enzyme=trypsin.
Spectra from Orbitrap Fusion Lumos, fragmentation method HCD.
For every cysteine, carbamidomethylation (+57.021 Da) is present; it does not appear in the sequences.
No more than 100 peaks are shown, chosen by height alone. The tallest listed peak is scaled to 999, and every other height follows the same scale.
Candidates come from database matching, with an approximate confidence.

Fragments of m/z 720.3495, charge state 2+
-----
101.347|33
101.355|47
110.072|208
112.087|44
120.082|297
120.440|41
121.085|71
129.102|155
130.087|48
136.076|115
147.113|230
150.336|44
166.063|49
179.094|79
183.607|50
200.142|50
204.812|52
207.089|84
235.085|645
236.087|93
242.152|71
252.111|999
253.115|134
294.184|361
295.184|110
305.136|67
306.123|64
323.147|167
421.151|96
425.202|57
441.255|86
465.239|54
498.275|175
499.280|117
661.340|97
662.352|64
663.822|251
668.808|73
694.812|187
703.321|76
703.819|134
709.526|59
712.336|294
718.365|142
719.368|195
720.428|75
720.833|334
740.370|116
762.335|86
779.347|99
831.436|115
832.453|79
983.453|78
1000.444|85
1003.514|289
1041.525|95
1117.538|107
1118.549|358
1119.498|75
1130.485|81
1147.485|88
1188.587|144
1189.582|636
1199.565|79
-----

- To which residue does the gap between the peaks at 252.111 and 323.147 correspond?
  The gap comes to 71.036. The residue that fits is alanine (A), residue mass 71.037.

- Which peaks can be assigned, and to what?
  147.113 y1 +K, 294.184 y2 +F, 441.255 y3 +F, 498.275 y4 +G, 661.340 y5 +Y, 718.365 y6 +G, 831.436 y7 +L, 1117.538 y10 +DGN, 1188.587 y11 +A, 252.111 b2 +NH, 323.147 b3 +A, 779.347 b8, 129.102 y1-H2O, 130.087 y1-NH3, 235.085 b2-NH3, 305.136 b3-H2O, 306.123 b3-NH3, 421.151 b4-NH3, 762.335 b8-NH3, 110.072 immonium H, 120.082 immonium F, 136.076 immonium Y, 121.085 immonium F M+1, 236.087 b2-NH3 M+1, 253.115 b2 M+1, 295.184 y2 M+1, 499.280 y4 M+1

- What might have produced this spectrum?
  NHADGNLGYGFFK
P(correct): 90%

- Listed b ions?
  b2, b3 and b8.

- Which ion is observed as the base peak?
  mz=252.111; ion=b2; description=the first 2 residues (NH), charge 1+

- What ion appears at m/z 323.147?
  The peak at m/z 323.147 belongs to b3, i.e. the first 3 residues (NHA), charge 1+.

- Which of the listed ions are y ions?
  y1, y2, y3, y4, y5, y6, y7, y10 and y11.